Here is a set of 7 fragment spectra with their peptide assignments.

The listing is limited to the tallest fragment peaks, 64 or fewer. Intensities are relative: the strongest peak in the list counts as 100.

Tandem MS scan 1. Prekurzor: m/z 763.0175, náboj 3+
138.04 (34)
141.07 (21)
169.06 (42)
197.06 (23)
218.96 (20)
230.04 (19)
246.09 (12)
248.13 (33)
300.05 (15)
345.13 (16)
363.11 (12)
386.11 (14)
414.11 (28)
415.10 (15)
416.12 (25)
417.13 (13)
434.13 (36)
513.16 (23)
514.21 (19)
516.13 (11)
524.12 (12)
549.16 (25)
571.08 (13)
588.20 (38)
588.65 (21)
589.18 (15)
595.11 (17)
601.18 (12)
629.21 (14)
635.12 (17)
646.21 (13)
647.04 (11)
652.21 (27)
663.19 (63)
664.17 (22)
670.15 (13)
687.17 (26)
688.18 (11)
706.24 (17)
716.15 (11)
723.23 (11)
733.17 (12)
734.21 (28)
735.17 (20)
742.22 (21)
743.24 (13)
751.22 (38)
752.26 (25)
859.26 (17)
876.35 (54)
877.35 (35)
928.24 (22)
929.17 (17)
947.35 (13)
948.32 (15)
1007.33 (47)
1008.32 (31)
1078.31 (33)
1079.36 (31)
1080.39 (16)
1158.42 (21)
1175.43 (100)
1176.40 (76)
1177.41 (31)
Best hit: AM[+15.9949]FNDGVLTFPAMNVNDADTK
Match confidence: very strong
Modifications: oxidation on M2; Intensity explained: 60%; Order not fixed by the main ion series: A1-M2, F3-D5, L8-F10, N14-V15, T20-K21
Ion assignments:
138.04 (34) unassigned
141.07 (21) unassigned
169.06 (42) unassigned
197.06 (23) unassigned
218.96 (20) b2
230.04 (19) y2-H2O
246.09 (12) unassigned
248.13 (33) y2
300.05 (15) unassigned
345.13 (16) y3-H2O
363.11 (12) y3
386.11 (14) unassigned
414.11 (28) unassigned
415.10 (15) unassigned
416.12 (25) y4-H2O
417.13 (13) unassigned
434.13 (36) y4
513.16 (23) unassigned
514.21 (19) unassigned
516.13 (11) unassigned
524.12 (12) unassigned
549.16 (25) y5
571.08 (13) unassigned
588.20 (38) y11^2
588.65 (21) unassigned
589.18 (15) unassigned
595.11 (17) b5
601.18 (12) unassigned
629.21 (14) unassigned
635.12 (17) b6-NH3
646.21 (13) y6-NH3
647.04 (11) unassigned
652.21 (27) b6
663.19 (63) y6
664.17 (22) y6 isotope
670.15 (13) unassigned
687.17 (26) unassigned
688.18 (11) unassigned
706.24 (17) b13^2
716.15 (11) unassigned
723.23 (11) a7
733.17 (12) b7-H2O
734.21 (28) b7-NH3
735.17 (20) unassigned
742.22 (21) unassigned
743.24 (13) unassigned
751.22 (38) b7
752.26 (25) unassigned
859.26 (17) y8-NH3
876.35 (54) y8
877.35 (35) y8 isotope
928.24 (22) unassigned
929.17 (17) unassigned
947.35 (13) b9-H2O
948.32 (15) b9-NH3
1007.33 (47) y9
1008.32 (31) y9 isotope
1078.31 (33) y10
1079.36 (31) unassigned
1080.39 (16) unassigned
1158.42 (21) y11-NH3
1175.43 (100) y11
1176.40 (76) y11 isotope
1177.41 (31) unassigned

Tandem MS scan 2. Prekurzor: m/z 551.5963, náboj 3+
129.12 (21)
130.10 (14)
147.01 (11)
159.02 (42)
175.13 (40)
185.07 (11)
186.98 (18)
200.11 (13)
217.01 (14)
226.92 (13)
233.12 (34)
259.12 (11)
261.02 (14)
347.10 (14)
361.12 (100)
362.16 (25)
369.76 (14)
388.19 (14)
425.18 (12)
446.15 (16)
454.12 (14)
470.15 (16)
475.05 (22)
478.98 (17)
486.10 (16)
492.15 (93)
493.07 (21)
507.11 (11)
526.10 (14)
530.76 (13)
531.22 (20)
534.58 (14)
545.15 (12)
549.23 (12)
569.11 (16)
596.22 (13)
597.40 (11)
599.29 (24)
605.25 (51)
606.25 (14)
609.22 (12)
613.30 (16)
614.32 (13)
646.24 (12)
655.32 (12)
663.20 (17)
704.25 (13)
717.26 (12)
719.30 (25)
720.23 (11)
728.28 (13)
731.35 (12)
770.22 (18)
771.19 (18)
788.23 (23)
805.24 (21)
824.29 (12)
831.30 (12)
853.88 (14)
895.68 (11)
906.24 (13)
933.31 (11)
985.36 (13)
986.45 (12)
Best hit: FLKDWDENLMGER
Match confidence: very strong
Modifications: none; Intensity explained: 41%; Order not fixed by the main ion series: F1-L2, K3-D6, G11-E12
Ion assignments:
129.12 (21) unassigned
130.10 (14) unassigned
147.01 (11) unassigned
159.02 (42) Imm-W
175.13 (40) y1
185.07 (11) unassigned
186.98 (18) unassigned
200.11 (13) unassigned
217.01 (14) unassigned
226.92 (13) unassigned
233.12 (34) a2
259.12 (11) unassigned
261.02 (14) b2
347.10 (14) unassigned
361.12 (100) y3
362.16 (25) y3 isotope
369.76 (14) unassigned
388.19 (14) unassigned
425.18 (12) y7^2
446.15 (16) unassigned
454.12 (14) unassigned
470.15 (16) unassigned
475.05 (22) unassigned
478.98 (17) unassigned
486.10 (16) unassigned
492.15 (93) y4
493.07 (21) y4 isotope
507.11 (11) unassigned
526.10 (14) unassigned
530.76 (13) unassigned
531.22 (20) unassigned
534.58 (14) unassigned
545.15 (12) unassigned
549.23 (12) unassigned
569.11 (16) unassigned
596.22 (13) unassigned
597.40 (11) unassigned
599.29 (24) unassigned
605.25 (51) y5
606.25 (14) y5 isotope
609.22 (12) unassigned
613.30 (16) unassigned
614.32 (13) unassigned
646.24 (12) unassigned
655.32 (12) unassigned
663.20 (17) unassigned
704.25 (13) unassigned
717.26 (12) unassigned
719.30 (25) y6
720.23 (11) y6 isotope
728.28 (13) unassigned
731.35 (12) unassigned
770.22 (18) unassigned
771.19 (18) unassigned
788.23 (23) unassigned
805.24 (21) b6
824.29 (12) unassigned
831.30 (12) unassigned
853.88 (14) unassigned
895.68 (11) unassigned
906.24 (13) unassigned
933.31 (11) unassigned
985.36 (13) unassigned
986.45 (12) unassigned

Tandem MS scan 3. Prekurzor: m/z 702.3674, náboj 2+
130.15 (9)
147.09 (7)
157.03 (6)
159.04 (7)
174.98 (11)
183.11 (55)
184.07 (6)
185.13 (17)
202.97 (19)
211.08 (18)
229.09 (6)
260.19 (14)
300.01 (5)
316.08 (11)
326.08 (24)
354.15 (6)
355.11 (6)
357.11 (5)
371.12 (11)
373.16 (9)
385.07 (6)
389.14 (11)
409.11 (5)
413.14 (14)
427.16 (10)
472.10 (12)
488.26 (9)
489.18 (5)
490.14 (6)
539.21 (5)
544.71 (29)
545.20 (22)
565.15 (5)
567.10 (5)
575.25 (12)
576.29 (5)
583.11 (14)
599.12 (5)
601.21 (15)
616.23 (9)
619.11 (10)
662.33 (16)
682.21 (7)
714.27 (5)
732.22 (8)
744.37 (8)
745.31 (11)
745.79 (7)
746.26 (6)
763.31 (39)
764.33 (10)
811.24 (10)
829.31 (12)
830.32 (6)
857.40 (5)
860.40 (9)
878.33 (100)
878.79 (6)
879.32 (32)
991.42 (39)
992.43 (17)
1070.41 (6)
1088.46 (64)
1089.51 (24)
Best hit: SDLPIDTSSVELK
Match confidence: very strong
Modifications: none; Intensity explained: 60%; Order not fixed by the main ion series: S1-D2
Ion assignments:
130.15 (9) unassigned
147.09 (7) y1
157.03 (6) unassigned
159.04 (7) unassigned
174.98 (11) a2
183.11 (55) unassigned
184.07 (6) unassigned
185.13 (17) unassigned
202.97 (19) b2
211.08 (18) unassigned
229.09 (6) unassigned
260.19 (14) y2
300.01 (5) unassigned
316.08 (11) b3
326.08 (24) unassigned
354.15 (6) unassigned
355.11 (6) unassigned
357.11 (5) unassigned
371.12 (11) y3-H2O
373.16 (9) y7-H2O^2
385.07 (6) a4
389.14 (11) y3
409.11 (5) unassigned
413.14 (14) b4
427.16 (10) unassigned
472.10 (12) unassigned
488.26 (9) y4
489.18 (5) unassigned
490.14 (6) unassigned
539.21 (5) unassigned
544.71 (29) y10^2
545.20 (22) unassigned
565.15 (5) unassigned
567.10 (5) unassigned
575.25 (12) y5
576.29 (5) y5 isotope
583.11 (14) unassigned
599.12 (5) unassigned
601.21 (15) y11^2
616.23 (9) unassigned
619.11 (10) unassigned
662.33 (16) y6
682.21 (7) unassigned
714.27 (5) a7
732.22 (8) unassigned
744.37 (8) unassigned
745.31 (11) y7-H2O
745.79 (7) unassigned
746.26 (6) unassigned
763.31 (39) y7
764.33 (10) y7 isotope
811.24 (10) b8-H2O
829.31 (12) b8
830.32 (6) b8 isotope
857.40 (5) unassigned
860.40 (9) y8-H2O
878.33 (100) y8
878.79 (6) unassigned
879.32 (32) unassigned
991.42 (39) y9
992.43 (17) y9 isotope
1070.41 (6) y10-H2O
1088.46 (64) y10
1089.51 (24) y10 isotope

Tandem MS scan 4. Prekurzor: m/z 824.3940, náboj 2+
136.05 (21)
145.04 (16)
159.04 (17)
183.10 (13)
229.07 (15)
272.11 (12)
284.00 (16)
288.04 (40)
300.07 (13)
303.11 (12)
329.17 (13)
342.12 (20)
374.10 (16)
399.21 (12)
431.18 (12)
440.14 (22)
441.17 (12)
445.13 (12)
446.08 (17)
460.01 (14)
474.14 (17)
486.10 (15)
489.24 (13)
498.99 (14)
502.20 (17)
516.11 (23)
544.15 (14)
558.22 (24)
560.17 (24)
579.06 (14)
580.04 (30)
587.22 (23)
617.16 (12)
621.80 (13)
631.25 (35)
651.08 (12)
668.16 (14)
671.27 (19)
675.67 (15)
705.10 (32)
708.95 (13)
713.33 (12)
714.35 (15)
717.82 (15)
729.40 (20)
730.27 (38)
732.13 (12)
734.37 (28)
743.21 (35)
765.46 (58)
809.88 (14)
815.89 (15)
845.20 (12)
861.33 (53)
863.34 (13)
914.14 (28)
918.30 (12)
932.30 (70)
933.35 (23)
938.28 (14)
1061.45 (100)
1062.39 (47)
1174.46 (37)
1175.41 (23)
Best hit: TADWLEAMVEQAQR
Match confidence: very strong
Modifications: none; Intensity explained: 45%; Order not fixed by the main ion series: T1-D3, Q13-R14
Ion assignments:
136.05 (21) unassigned
145.04 (16) a2
159.04 (17) Imm-W
183.10 (13) unassigned
229.07 (15) unassigned
272.11 (12) unassigned
284.00 (16) unassigned
288.04 (40) b3
300.07 (13) unassigned
303.11 (12) y2
329.17 (13) unassigned
342.12 (20) unassigned
374.10 (16) y3
399.21 (12) unassigned
431.18 (12) y7^2
440.14 (22) unassigned
441.17 (12) unassigned
445.13 (12) unassigned
446.08 (17) a4
460.01 (14) unassigned
474.14 (17) b4
486.10 (15) unassigned
489.24 (13) unassigned
498.99 (14) unassigned
502.20 (17) y4
516.11 (23) unassigned
544.15 (14) unassigned
558.22 (24) unassigned
560.17 (24) unassigned
579.06 (14) unassigned
580.04 (30) unassigned
587.22 (23) b5
617.16 (12) unassigned
621.80 (13) unassigned
631.25 (35) y5
651.08 (12) unassigned
668.16 (14) unassigned
671.27 (19) unassigned
675.67 (15) unassigned
705.10 (32) unassigned
708.95 (13) unassigned
713.33 (12) y6-NH3
714.35 (15) unassigned
717.82 (15) unassigned
729.40 (20) unassigned
730.27 (38) y6
732.13 (12) unassigned
734.37 (28) unassigned
743.21 (35) unassigned
765.46 (58) unassigned
809.88 (14) unassigned
815.89 (15) unassigned
845.20 (12) unassigned
861.33 (53) y7
863.34 (13) unassigned
914.14 (28) unassigned
918.30 (12) b8
932.30 (70) y8
933.35 (23) y8 isotope
938.28 (14) unassigned
1061.45 (100) y9
1062.39 (47) y9 isotope
1174.46 (37) y10
1175.41 (23) y10 isotope

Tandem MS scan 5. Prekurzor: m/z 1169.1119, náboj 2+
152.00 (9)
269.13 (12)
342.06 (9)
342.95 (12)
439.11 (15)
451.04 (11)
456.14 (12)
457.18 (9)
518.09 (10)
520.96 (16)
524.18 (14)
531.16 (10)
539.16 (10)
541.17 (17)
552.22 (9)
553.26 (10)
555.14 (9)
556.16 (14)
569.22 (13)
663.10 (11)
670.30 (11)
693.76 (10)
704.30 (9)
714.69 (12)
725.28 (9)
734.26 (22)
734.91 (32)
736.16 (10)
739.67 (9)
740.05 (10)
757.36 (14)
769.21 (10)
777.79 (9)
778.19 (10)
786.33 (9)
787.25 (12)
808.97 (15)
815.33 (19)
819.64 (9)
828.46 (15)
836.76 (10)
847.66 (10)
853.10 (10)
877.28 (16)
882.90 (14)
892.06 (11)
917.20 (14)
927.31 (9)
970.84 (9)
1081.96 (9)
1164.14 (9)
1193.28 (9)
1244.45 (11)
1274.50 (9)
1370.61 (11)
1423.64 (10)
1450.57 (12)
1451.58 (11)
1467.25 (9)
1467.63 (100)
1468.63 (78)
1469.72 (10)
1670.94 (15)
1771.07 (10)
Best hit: INNNLVTTPPNTSVLNNQVER
Match confidence: strong
Modifications: none; Intensity explained: 37%; Order not fixed by the main ion series: I1-N3, V6-T7, P10-N17, Q18-R21
Ion assignments:
152.00 (9) unassigned
269.13 (12) unassigned
342.06 (9) b3
342.95 (12) unassigned
439.11 (15) b4-NH3
451.04 (11) unassigned
456.14 (12) b4
457.18 (9) unassigned
518.09 (10) unassigned
520.96 (16) unassigned
524.18 (14) unassigned
531.16 (10) y4
539.16 (10) unassigned
541.17 (17) a5
552.22 (9) b5-NH3
553.26 (10) unassigned
555.14 (9) unassigned
556.16 (14) unassigned
569.22 (13) b5
663.10 (11) unassigned
670.30 (11) unassigned
693.76 (10) unassigned
704.30 (9) unassigned
714.69 (12) unassigned
725.28 (9) unassigned
734.26 (22) y13^2
734.91 (32) unassigned
736.16 (10) unassigned
739.67 (9) unassigned
740.05 (10) unassigned
757.36 (14) unassigned
769.21 (10) b7
777.79 (9) unassigned
778.19 (10) unassigned
786.33 (9) unassigned
787.25 (12) unassigned
808.97 (15) unassigned
815.33 (19) unassigned
819.64 (9) unassigned
828.46 (15) unassigned
836.76 (10) unassigned
847.66 (10) unassigned
853.10 (10) unassigned
877.28 (16) unassigned
882.90 (14) unassigned
892.06 (11) unassigned
917.20 (14) unassigned
927.31 (9) unassigned
970.84 (9) unassigned
1081.96 (9) unassigned
1164.14 (9) unassigned
1193.28 (9) unassigned
1244.45 (11) unassigned
1274.50 (9) unassigned
1370.61 (11) y12
1423.64 (10) unassigned
1450.57 (12) y13-NH3
1451.58 (11) y13-NH3 isotope
1467.25 (9) unassigned
1467.63 (100) y13
1468.63 (78) y13 isotope
1469.72 (10) unassigned
1670.94 (15) unassigned
1771.07 (10) unassigned

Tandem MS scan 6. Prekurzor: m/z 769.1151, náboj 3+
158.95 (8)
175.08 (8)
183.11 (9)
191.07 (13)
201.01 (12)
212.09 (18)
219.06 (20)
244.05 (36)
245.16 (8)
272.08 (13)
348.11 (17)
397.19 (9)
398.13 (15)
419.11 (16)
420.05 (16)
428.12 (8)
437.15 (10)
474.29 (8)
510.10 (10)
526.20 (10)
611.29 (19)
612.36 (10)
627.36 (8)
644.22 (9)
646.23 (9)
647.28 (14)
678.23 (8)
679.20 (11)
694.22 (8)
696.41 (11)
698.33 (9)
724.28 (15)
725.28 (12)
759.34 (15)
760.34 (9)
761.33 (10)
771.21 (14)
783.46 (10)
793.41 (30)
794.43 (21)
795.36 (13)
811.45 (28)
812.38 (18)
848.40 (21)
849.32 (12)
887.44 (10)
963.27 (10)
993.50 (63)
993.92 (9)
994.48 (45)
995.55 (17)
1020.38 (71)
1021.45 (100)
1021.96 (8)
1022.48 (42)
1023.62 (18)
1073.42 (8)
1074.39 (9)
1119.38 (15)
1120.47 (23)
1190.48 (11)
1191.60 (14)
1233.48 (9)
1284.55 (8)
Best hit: IRLEVISPLPNWQITTSLPK
Match confidence: strong
Modifications: none; Intensity explained: 39%; Order not fixed by the main ion series: I1-V5, P8-L9, P10-N11, T15-L18, P19-K20
Ion assignments:
158.95 (8) Imm-W
175.08 (8) unassigned
183.11 (9) unassigned
191.07 (13) unassigned
201.01 (12) unassigned
212.09 (18) unassigned
219.06 (20) unassigned
244.05 (36) y2
245.16 (8) unassigned
272.08 (13) unassigned
348.11 (17) unassigned
397.19 (9) unassigned
398.13 (15) unassigned
419.11 (16) unassigned
420.05 (16) unassigned
428.12 (8) unassigned
437.15 (10) unassigned
474.29 (8) unassigned
510.10 (10) unassigned
526.20 (10) unassigned
611.29 (19) b5
612.36 (10) b5 isotope
627.36 (8) unassigned
644.22 (9) unassigned
646.23 (9) y6
647.28 (14) unassigned
678.23 (8) unassigned
679.20 (11) unassigned
694.22 (8) unassigned
696.41 (11) a6
698.33 (9) unassigned
724.28 (15) b6
725.28 (12) unassigned
759.34 (15) y7
760.34 (9) y7 isotope
761.33 (10) unassigned
771.21 (14) unassigned
783.46 (10) a7
793.41 (30) b7-H2O
794.43 (21) unassigned
795.36 (13) unassigned
811.45 (28) b7
812.38 (18) b7 isotope
848.40 (21) y15^2
849.32 (12) unassigned
887.44 (10) y8
963.27 (10) unassigned
993.50 (63) a9
993.92 (9) unassigned
994.48 (45) unassigned
995.55 (17) unassigned
1020.38 (71) unassigned
1021.45 (100) b9
1021.96 (8) unassigned
1022.48 (42) unassigned
1023.62 (18) unassigned
1073.42 (8) y9
1074.39 (9) unassigned
1119.38 (15) unassigned
1120.47 (23) unassigned
1190.48 (11) unassigned
1191.60 (14) unassigned
1233.48 (9) unassigned
1284.55 (8) y11

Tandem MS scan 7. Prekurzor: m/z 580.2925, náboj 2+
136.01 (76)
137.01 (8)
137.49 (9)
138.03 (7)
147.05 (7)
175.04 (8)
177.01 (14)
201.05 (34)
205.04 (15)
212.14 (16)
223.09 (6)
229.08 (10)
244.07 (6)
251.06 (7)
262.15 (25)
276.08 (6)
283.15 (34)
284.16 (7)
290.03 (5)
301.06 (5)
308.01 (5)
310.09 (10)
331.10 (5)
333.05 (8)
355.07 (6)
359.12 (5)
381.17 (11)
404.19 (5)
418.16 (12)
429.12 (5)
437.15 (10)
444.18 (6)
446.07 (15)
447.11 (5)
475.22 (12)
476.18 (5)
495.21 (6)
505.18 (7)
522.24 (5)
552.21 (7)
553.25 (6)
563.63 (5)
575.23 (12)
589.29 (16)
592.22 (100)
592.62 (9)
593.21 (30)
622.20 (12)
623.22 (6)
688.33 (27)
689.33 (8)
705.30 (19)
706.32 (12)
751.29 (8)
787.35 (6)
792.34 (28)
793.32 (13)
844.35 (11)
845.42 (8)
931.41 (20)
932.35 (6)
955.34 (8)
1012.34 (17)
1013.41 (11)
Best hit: FGYSLPNAYK
Match confidence: very strong
Modifications: none; Intensity explained: 48%; Order not fixed by the main ion series: none
Ion assignments:
136.01 (76) Imm-Y
137.01 (8) unassigned
137.49 (9) unassigned
138.03 (7) unassigned
147.05 (7) y1
175.04 (8) unassigned
177.01 (14) a2
201.05 (34) unassigned
205.04 (15) b2
212.14 (16) unassigned
223.09 (6) unassigned
229.08 (10) unassigned
244.07 (6) unassigned
251.06 (7) unassigned
262.15 (25) unassigned
276.08 (6) unassigned
283.15 (34) unassigned
284.16 (7) unassigned
290.03 (5) unassigned
301.06 (5) unassigned
308.01 (5) unassigned
310.09 (10) y2
331.10 (5) unassigned
333.05 (8) unassigned
355.07 (6) unassigned
359.12 (5) unassigned
381.17 (11) y3
404.19 (5) unassigned
418.16 (12) unassigned
429.12 (5) unassigned
437.15 (10) b4-H2O
444.18 (6) unassigned
446.07 (15) unassigned
447.11 (5) unassigned
475.22 (12) unassigned
476.18 (5) unassigned
495.21 (6) y4
505.18 (7) unassigned
522.24 (5) unassigned
552.21 (7) unassigned
553.25 (6) unassigned
563.63 (5) unassigned
575.23 (12) y5-NH3
589.29 (16) unassigned
592.22 (100) y5
592.62 (9) unassigned
593.21 (30) unassigned
622.20 (12) unassigned
623.22 (6) unassigned
688.33 (27) y6-NH3
689.33 (8) y6-NH3 isotope
705.30 (19) y6
706.32 (12) y6 isotope
751.29 (8) a7
787.35 (6) unassigned
792.34 (28) y7
793.32 (13) y7 isotope
844.35 (11) unassigned
845.42 (8) unassigned
931.41 (20) unassigned
932.35 (6) unassigned
955.34 (8) y8
1012.34 (17) y9
1013.41 (11) b9

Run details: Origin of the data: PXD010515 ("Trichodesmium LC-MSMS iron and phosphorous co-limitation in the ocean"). The origin of the sample is Trichodesmium erythraeum IMS101. Trichodesmium erythraeum IMS101 was grown under replete, iron-limited, phosphorus-limited and Fe/P co-limited conditions. Cell lines had been selected under 380 or 750 ppm CO2 for about 7 years. The study compares label-free proteomes across nutrient and CO2 treatments with three biological replicates each. Experimental condition: strain: IMS101. Cleavage enzyme: trypsin. The peptides were measured on Orbitrap Fusion. Fragment masses are of low resolution, good to about 0.5 m/z.